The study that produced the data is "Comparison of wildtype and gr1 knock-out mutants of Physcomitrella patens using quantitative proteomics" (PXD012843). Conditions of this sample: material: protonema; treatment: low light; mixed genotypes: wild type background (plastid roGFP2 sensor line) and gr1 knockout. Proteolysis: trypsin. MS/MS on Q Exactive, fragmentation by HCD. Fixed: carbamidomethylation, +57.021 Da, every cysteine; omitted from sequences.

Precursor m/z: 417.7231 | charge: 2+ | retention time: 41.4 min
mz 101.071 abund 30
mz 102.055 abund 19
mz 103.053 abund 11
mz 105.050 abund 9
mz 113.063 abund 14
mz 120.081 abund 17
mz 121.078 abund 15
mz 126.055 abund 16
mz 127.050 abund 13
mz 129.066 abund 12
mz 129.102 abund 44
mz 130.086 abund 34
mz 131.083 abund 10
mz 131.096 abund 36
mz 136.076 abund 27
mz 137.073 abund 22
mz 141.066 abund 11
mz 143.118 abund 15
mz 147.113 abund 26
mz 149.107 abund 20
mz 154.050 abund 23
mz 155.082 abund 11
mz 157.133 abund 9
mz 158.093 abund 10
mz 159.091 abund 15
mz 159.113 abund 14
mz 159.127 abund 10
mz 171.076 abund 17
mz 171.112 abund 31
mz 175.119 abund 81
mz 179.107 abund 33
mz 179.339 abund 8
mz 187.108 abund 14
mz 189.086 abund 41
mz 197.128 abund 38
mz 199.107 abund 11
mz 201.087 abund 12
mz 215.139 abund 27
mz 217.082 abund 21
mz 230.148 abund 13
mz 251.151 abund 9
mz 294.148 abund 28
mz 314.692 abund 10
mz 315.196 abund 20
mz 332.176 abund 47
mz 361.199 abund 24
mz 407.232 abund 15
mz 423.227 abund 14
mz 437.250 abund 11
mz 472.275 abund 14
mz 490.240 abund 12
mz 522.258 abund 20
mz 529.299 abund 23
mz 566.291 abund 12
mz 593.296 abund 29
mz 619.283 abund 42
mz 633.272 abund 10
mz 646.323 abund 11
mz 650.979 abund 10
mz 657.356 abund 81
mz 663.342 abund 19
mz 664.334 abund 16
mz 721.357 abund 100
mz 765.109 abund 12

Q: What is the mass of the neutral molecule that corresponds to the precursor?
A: 833.432 Da, obtained as 2 × (m/z − 1.00728).

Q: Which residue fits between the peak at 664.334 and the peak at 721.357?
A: A difference of 57.023 is observed; it matches glycine (G), residue mass 57.021.

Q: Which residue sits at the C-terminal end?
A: The residue is lysine (K).

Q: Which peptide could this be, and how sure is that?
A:
1) IGQELM[+15.9949]K (98%)

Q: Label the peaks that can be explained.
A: Imm-Q (101.071); Imm-E (102.055); y1-H2O (129.102); y1-NH3 (130.086); a2 (143.118); y1 (147.113); b2 (171.112); y2-CH4SO (230.148); y2 (294.148); y3 (407.232); y4-CH4SO (472.275); y5-H2O (646.323); y6-CH4SO (657.356); y5 (664.334); y6 (721.357)